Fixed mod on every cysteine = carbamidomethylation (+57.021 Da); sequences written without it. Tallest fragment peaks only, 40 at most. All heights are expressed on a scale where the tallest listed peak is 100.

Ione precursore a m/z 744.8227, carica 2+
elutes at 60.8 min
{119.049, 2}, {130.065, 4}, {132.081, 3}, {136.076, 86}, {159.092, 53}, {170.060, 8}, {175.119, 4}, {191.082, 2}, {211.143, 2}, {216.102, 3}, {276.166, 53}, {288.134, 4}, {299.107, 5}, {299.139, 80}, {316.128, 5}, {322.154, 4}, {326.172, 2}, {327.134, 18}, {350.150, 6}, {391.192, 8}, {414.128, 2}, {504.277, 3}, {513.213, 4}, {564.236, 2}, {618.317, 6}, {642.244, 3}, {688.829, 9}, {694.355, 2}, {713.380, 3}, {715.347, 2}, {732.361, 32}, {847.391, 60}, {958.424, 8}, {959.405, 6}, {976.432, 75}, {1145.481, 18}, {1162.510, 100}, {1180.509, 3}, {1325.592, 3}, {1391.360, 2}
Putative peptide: YYWEDNNLDTR
P(correct): 0.99
Mods: none | Molecular formula: C66H89N17O23 | Precursor error: -0.6 ppm | Matched intensity: 91% | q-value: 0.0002 | Organism: Drosophila melanogaster | Neutral mass: 1487.631 Da | Order not fixed by the main ion series: none
Assigned peaks: immonium Y (136.076), immonium W (159.092), y1 (175.119), y2 (276.166), int(WE-CO) (288.134), a2 (299.139), int(WE) (316.128), int(YW-CO) (322.154), b2 (327.134), int(YW) (350.150), y3 (391.192), y4 (504.277), b3 (513.213), y5 (618.317), y6 (732.361), y7 (847.391), y8-H2O (958.424), y8-NH3 (959.405), y8 (976.432), y9-NH3 (1145.481), y9 (1162.510)

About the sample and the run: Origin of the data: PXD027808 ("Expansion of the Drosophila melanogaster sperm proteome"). The sample derives from Drosophila melanogaster. Sample details: strain: w1118; material: sperm from seminal vesicles; time: 7 days old; medium: cornmeal medium. Enzyme: trypsin. Mass spectrometer: Q Exactive.